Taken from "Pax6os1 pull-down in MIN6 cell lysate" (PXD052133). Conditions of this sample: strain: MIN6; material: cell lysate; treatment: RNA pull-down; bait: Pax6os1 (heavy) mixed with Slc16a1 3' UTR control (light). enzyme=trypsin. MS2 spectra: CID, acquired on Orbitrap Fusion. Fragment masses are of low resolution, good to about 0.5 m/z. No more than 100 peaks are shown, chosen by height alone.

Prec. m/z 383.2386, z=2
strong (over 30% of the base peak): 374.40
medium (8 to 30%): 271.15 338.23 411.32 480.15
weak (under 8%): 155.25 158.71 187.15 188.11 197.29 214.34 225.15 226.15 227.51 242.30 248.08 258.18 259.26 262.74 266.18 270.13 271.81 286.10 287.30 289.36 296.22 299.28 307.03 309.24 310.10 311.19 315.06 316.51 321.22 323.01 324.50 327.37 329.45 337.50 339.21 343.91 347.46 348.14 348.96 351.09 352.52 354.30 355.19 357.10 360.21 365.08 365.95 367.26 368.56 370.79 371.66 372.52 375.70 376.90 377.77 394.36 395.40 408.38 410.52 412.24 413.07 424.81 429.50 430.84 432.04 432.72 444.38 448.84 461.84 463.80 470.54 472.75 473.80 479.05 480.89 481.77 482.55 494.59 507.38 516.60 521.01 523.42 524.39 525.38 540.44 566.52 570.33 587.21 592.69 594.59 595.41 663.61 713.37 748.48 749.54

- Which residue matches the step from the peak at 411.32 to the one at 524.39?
  A residue mass of 113.08, that of leucine or isoleucine (L/I), matches the observed gap of 113.07.

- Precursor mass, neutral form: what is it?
  Multiplying (m/z − 1.00728) by 2 gives a neutral mass of 764.463 Da.

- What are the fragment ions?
  prec-H2O²⁺ 374.40
y4 411.32
b3-NH3 338.23
y5 524.39
y5²⁺ 262.74
y2 226.15
y4 iso1 412.24
y5 iso1 525.38

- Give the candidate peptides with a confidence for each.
  QILGQAK[+8.0142]
Est. probability: 99%

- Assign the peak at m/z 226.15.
  m/z 226.15 represents y2, namely the last 2 residues (AK), charge 1+.

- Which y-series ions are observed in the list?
  y2, y4 and y5.